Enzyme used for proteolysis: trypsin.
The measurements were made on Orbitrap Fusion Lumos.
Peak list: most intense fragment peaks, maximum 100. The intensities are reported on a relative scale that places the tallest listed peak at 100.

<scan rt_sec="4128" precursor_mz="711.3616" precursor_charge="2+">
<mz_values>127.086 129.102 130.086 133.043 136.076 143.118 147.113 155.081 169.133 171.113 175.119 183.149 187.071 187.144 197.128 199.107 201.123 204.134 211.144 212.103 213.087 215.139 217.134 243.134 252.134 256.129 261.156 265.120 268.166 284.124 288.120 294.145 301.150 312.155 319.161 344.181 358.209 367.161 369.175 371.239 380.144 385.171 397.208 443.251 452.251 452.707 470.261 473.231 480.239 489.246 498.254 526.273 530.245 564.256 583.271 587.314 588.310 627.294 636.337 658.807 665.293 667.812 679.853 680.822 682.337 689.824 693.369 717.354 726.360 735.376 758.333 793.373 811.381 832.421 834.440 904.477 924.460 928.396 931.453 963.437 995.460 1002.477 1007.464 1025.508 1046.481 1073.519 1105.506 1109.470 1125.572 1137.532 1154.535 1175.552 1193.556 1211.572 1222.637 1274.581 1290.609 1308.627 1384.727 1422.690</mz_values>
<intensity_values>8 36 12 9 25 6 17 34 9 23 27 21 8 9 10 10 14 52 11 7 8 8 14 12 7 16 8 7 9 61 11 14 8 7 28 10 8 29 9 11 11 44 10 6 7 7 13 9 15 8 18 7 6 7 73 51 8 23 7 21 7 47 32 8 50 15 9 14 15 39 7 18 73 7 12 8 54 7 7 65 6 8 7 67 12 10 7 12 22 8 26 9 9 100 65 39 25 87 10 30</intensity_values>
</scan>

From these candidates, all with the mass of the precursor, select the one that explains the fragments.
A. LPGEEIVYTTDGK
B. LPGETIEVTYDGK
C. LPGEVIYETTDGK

B, which is LPGETIEVTYDGK. b and y ions matched to peaks: 10 for A, 15 for B and 10 for C.

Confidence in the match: 99%
Peak labels: {"147.113": "y(1)", "204.134": "y(2)", "319.161": "y(3)", "583.271": "y(5)", "682.337": "y(6)", "811.381": "y(7)", "924.460": "y(8)", "1025.508": "y(9)", "1154.535": "y(10)", "1211.572": "y(11)", "1308.627": "y(12)", "211.144": "b(2)", "268.166": "b(3)", "397.208": "b(4)", "498.254": "b(5)", "129.102": "y(1)-18", "130.086": "y(1)-17", "301.150": "y(3)-18", "793.373": "y(7)-18", "1137.532": "y(10)-17", "1193.556": "y(11)-18", "1290.609": "y(12)-18", "480.239": "b(5)-18", "183.149": "a(2)", "470.261": "a(5)", "127.086": "internal-PG-28", "155.081": "internal-PG", "187.071": "internal-GE", "187.144": "internal-TI-28", "197.128": "internal-TI-18", "201.123": "internal-VT", "215.139": "internal-TI", "243.134": "internal-IE", "284.124": "internal-PGE", "288.120": "internal-GET", "344.181": "internal-ETI", "380.144": "internal-TYD", "385.171": "internal-PGET", "443.251": "internal-TIEV", "627.294": "internal-PGETIE", "136.076": "Imm-Y"}